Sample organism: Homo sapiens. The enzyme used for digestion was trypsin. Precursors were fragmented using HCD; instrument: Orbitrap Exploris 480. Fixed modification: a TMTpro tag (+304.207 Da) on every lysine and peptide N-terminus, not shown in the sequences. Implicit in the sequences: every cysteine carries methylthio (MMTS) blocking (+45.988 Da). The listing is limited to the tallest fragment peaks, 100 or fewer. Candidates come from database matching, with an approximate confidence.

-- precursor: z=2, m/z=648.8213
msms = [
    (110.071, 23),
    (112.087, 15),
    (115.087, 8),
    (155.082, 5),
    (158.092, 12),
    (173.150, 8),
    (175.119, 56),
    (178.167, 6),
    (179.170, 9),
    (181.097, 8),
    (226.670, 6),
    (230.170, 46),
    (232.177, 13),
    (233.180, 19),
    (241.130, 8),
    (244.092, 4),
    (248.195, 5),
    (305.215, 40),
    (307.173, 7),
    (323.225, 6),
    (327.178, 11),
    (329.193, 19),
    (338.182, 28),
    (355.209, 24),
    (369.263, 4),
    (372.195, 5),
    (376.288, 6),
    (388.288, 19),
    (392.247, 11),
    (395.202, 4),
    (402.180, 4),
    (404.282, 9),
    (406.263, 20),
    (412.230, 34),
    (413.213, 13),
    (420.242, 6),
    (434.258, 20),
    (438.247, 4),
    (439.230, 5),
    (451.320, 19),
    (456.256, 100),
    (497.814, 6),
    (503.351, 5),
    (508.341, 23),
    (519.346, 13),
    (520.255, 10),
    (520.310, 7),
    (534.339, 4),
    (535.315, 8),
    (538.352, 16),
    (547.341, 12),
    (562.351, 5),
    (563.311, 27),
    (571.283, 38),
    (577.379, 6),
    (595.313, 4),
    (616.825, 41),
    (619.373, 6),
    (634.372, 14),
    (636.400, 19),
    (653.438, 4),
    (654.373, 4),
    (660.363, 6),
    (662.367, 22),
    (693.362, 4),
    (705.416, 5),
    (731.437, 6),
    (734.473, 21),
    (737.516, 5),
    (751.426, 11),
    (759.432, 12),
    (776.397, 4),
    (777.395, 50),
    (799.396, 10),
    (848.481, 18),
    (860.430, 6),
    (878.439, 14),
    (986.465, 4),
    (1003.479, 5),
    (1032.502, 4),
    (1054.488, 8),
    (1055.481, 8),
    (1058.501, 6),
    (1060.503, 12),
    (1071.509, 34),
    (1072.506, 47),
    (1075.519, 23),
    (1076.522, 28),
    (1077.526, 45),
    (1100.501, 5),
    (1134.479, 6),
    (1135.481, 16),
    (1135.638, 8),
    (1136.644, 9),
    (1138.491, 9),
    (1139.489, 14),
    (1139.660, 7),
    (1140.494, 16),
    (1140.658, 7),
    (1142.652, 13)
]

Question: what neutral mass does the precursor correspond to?
That works out to 1295.628 Da: (m/z − 1.00728) × 2.

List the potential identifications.
ELDDTPM(ox)R
Confidence in the match: confident, 99%
Also possible: nothing close

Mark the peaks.
112.087 = immonium R-17, 158.092 = y1-17, 175.119 = y1, 305.215 = cleaved tag, 355.209 = y3-64, 402.180 = y3-17, 406.263 = a1, 434.258 = b1, 456.256 = y4-64, 519.346 = a2, 520.255 = y4, 547.341 = b2, 571.283 = y5-64, 616.825 = parent-64^2, 634.372 = a3, 662.367 = b3, 777.395 = b4, 799.396 = y7-64, 860.430 = b5-18, 878.439 = b5

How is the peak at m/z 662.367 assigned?
You are looking at b3 at m/z 662.367, which corresponds to the first 3 residues (ELD), charge 1+.